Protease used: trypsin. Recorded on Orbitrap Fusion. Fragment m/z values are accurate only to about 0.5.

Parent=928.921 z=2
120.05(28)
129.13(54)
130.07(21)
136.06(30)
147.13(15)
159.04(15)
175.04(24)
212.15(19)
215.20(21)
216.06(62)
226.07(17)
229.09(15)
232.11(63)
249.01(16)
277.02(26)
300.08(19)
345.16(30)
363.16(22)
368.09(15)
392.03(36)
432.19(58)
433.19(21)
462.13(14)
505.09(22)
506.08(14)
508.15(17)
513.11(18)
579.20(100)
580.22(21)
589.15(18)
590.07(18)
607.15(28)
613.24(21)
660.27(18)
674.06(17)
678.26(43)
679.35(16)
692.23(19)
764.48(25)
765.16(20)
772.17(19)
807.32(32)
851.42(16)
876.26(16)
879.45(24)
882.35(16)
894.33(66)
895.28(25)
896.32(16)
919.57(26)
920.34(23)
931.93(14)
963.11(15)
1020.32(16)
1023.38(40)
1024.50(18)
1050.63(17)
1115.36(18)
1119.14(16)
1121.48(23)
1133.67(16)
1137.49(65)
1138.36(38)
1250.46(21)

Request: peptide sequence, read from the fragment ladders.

Precursor (2+) at m/z 928.921: neutral mass 1855.827 Da.

The y series goes from the C-terminus, and its starting value is water plus a proton (19.018):
y1 175.04: +156.02 = R
y2 232.11: +57.07 = G
y3 345.16: +113.05 = L/I
y4 432.19: +87.03 = S
y5 579.20: +147.01 = F
y6 678.26: +99.06 = V
y7 807.32: +129.06 = E
y8 894.33: +87.01 = S
y9 1023.38: +129.05 = E
y10 1137.49: +114.11 = N
How far from the last y ion to MH+? 719.34 = a gap, not read here

b series | from N-terminus | start H+ (1.007):
b2 216.06: +215.05 = a mass that would fit K/Q + S, or N + T
b3 363.16: +147.10 = tentatively F, or M(+15.99)
b5 607.15: +243.99 = a mass that would fit D + E, or F + P, or L/I + M, or M(+15.99) + P

From b 607.15, y 1137.49 and the neutral mass: 113.20 = L/I

What the steps support is {215.05}{147.10}{243.99}LNESEVFSLGR; they leave the rest open. Any L could be I.

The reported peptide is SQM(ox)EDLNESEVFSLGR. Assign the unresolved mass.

SQ accounts for the 215.05 gap (calc. 215.091).
M(ox) accounts for the 147.10 gap (calc. 147.035).
ED accounts for the 243.99 gap (calc. 244.070).
Whole peptide: calculated 1855.826 Da, measured 1855.827.

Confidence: confident
What each peak is: [(579.20, "y5"), (894.33, "y8"), (1137.49, "y10"), (232.11, "y2"), (216.06, "b2"), (432.19, "y4"), (678.26, "y6"), (1023.38, "y9"), (1138.36, "y10 isotope"), (807.32, "y7"), (345.16, "y3"), (120.05, "imm F"), (607.15, "b5"), (895.28, "y8 isotope"), (175.04, "y1"), (363.16, "b3"), (580.22, "y5 isotope"), (433.19, "y4 isotope"), (1250.46, "y11 or a11"), (692.23, "a6"), (1024.50, "y9 isotope"), (589.15, "b5-18"), (660.27, "y6-18"), (679.35, "y6 isotope")]